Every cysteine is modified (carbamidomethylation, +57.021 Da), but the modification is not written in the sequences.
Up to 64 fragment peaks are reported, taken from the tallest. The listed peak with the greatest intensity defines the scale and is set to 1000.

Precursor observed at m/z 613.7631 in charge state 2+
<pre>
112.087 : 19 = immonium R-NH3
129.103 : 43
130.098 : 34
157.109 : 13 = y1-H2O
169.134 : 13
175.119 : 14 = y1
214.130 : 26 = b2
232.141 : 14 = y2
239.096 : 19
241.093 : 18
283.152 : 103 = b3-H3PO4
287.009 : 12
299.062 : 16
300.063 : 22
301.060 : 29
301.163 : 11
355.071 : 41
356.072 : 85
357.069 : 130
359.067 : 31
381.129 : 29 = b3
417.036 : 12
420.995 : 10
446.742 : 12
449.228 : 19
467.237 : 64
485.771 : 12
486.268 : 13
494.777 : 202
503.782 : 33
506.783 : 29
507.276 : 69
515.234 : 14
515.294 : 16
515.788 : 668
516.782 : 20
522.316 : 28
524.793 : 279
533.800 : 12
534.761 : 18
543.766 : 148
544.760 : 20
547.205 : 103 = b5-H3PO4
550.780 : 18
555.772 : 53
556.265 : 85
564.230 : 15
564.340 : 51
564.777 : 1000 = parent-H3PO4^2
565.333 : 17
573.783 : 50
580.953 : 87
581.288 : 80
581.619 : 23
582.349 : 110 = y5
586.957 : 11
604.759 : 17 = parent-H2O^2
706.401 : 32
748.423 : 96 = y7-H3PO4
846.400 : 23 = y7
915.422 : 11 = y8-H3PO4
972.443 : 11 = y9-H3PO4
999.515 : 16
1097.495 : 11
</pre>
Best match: RGS[Phospho]PS[Phospho]PPRGR, 99%
Modifications: phosphorylation on S3 and phosphorylation on S5
Chemical formula: C43H77N19O19P2
Monoisotopic mass: 1225.5118 Da
Residues whose order the peaks leave open: R1-G2, P4-S5, P6-R8

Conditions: The study's record names Saccharomyces cerevisiae and Homo sapiens. Sample details: extract: phosphopeptides (Fe(III)-IMAC enrichment). For these measurements the instrument was Orbitrap Fusion Lumos.